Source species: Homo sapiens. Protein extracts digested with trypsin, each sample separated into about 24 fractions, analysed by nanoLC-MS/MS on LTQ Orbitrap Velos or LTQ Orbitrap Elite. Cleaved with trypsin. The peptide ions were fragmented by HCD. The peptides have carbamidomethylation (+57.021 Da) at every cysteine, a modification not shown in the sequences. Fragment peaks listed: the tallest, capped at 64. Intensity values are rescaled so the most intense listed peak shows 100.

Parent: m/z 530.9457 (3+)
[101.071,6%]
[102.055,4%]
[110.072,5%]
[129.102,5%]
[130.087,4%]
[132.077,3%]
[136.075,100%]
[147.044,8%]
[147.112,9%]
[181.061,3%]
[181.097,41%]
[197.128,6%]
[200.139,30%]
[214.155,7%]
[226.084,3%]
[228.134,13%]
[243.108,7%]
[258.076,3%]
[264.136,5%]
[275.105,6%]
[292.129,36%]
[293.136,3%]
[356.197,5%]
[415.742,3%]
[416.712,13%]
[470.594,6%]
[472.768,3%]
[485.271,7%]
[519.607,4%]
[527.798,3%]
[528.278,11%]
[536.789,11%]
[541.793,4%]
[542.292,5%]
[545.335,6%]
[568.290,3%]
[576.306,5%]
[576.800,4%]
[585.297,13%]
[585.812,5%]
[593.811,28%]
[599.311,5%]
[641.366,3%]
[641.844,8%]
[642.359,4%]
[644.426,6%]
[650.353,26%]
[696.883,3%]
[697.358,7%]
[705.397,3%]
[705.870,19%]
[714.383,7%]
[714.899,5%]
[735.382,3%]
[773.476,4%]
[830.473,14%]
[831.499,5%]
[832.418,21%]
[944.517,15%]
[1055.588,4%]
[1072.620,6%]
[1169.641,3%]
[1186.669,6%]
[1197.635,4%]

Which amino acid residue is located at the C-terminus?
Lysine (K)

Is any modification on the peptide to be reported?
Modifications to report: none.

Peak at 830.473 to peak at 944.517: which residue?
Between the peaks lies a gap of 114.044, matching asparagine (N), for which the residue mass is 114.043.

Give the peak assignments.
y1 +K (147.11) | y4 +RLE (545.34) | y7 +GEV (830.47) | y7²⁺ (415.74) | y8 +N (944.52) | y9²⁺ +Q (536.79) | y10²⁺ +N (593.81) | y11²⁺ +I (650.35) | y12²⁺ +Q (714.38) | b2 +YQ (292.13) | y1-H2O (129.10) | y1-NH3 (130.09) | y9-NH3²⁺ (528.28) | y10-NH3²⁺ (585.30) | y11-NH3²⁺ (641.84) | y12-NH3²⁺ (705.87) | b2-NH3 (275.11) | a2 (264.14) | IN-CO internal (200.14) | IN internal (228.13) | NQ internal (243.11) | immonium Q (101.07) | immonium E (102.06) | immonium Y (136.08)

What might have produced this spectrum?
#1 YQINQNGEVRLEK, very high

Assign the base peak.
The ion at m/z 136.075 is immonium Y, corresponding to the immonium ion of tyrosine.